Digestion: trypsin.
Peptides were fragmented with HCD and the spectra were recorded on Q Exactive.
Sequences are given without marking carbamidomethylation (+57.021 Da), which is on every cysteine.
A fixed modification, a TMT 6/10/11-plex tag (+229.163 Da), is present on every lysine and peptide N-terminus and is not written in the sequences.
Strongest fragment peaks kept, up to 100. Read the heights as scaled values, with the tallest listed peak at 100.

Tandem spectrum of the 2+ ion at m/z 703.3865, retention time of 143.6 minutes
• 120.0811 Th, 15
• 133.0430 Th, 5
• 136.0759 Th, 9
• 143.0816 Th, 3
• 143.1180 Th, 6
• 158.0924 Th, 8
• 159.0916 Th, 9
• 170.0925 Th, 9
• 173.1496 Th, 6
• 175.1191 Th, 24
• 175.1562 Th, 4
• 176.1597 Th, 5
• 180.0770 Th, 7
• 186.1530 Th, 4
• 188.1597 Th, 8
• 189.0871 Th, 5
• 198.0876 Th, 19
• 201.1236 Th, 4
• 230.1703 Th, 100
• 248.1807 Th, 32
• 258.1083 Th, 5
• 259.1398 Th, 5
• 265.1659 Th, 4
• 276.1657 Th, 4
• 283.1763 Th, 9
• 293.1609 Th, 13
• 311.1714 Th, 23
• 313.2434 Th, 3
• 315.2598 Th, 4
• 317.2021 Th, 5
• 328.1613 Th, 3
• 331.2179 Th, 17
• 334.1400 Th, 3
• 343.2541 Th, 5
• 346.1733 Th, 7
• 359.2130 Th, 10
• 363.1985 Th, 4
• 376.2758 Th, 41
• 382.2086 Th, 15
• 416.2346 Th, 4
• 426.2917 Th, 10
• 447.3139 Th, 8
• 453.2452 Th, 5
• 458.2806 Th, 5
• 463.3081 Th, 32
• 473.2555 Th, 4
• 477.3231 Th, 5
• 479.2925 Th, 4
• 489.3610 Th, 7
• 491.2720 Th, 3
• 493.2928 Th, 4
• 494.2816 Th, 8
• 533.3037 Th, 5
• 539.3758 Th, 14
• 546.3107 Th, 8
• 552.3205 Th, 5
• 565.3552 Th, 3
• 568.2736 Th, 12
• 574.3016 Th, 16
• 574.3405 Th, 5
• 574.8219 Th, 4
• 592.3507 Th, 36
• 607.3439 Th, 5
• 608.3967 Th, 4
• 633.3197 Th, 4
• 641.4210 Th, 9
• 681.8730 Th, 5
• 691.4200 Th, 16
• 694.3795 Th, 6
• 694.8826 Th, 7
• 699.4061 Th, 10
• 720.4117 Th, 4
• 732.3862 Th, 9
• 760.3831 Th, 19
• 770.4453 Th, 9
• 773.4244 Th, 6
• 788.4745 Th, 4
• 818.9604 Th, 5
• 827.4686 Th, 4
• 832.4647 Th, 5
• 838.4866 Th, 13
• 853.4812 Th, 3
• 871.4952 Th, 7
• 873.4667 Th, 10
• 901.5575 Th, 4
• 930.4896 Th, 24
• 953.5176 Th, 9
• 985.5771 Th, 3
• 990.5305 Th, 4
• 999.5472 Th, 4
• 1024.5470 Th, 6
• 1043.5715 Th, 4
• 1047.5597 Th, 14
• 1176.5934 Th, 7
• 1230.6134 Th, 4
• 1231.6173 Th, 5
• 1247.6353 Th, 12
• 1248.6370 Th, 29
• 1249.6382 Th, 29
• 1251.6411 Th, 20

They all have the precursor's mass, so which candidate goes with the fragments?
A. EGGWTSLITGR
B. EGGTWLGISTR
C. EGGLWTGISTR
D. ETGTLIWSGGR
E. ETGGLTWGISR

Choice B, EGGTWLGISTR.

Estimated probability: 0.99
Assignments:
230.1703  whole tag
930.4896  b7
175.1191  y1
760.3831  b5
331.2179  a1
574.3016  b4
1047.5597  y10
873.4667  b6
359.2130  b1
159.0916  imm(W)
732.3862  a5
546.3107  a4
158.0924  y1-NH3
694.8826  precursor-H2O++ 13C
346.1733  y3-NH3
694.3795  precursor-H2O++
533.3037  y5
259.1398  y2-NH3
832.4647  y7
473.2555  b3
1043.5715  b8
276.1657  y2
990.5305  y9
363.1985  y3
416.2346  b2